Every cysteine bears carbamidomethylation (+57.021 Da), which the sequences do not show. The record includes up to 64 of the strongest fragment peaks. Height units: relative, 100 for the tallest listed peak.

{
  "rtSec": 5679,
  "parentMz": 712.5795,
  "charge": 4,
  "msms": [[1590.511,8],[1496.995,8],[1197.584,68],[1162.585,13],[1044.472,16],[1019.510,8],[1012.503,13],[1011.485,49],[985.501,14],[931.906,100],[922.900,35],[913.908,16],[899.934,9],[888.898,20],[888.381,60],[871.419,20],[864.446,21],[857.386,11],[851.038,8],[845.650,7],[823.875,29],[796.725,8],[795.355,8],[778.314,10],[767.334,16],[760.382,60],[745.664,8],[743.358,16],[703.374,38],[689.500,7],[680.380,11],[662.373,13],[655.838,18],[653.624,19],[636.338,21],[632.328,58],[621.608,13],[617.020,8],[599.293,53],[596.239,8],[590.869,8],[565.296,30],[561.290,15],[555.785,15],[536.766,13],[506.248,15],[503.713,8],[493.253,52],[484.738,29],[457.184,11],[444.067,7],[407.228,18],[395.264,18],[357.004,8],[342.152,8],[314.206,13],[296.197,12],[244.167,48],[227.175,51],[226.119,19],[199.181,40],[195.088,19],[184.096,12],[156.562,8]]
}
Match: GHFDTGYK[Succinyl]SGVHM[Oxidation]IESPQQAEDVAK (prob. 99%)
Elemental formula: C122H183N33O44S; Monoisotopic mass: 2846.2817 Da; Intensity explained: 44%; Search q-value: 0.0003; Protein match: Succinate--CoA ligase [ADP-forming] subunit beta, mitochondrial (LSC2, P53312); Residues: 87-111; Organism: Saccharomyces cerevisiae; Measured neutral mass: 2846.289 Da
Labelled peaks: 931.906 is b16^2, 760.382 is y7, 888.381 is b15^2, 632.328 is y6, 493.253 is y9^2, 922.900 is b16-18^2, 484.738 is y9-17^2, 823.875 is b14^2, 871.419 is y8-17, 195.088 is b2, 226.119 is internal-PQ, 767.334 is b13^2, 743.358 is y7-17, 1044.472 is b18^2, 561.290 is y5, 985.501 is y9, 621.608 is b16^3, 536.766 is y10^2, 457.184 is b4, 778.314 is b7, 342.152 is b3, 503.713 is b8^2

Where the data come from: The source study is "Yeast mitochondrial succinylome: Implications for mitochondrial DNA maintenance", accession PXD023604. This one is from Saccharomyces cerevisiae. The study maps lysine succinylation of proteins in purified mitochondria of Saccharomyces cerevisiae. Mitoplasts from wild type and an LSC1 deletion strain (succinyl-CoA ligase subunit) were analysed in biological triplicates, with anti-succinyllysine enrichment and a protein background aliquot. Conditions of this sample: material: mitochondria (mitoplasts); genotype: wild type; extract: anti-succinyllysine enrichment. Digestion: trypsin. The measurements used LTQ Orbitrap Elite as the mass spectrometer and HCD for fragmentation.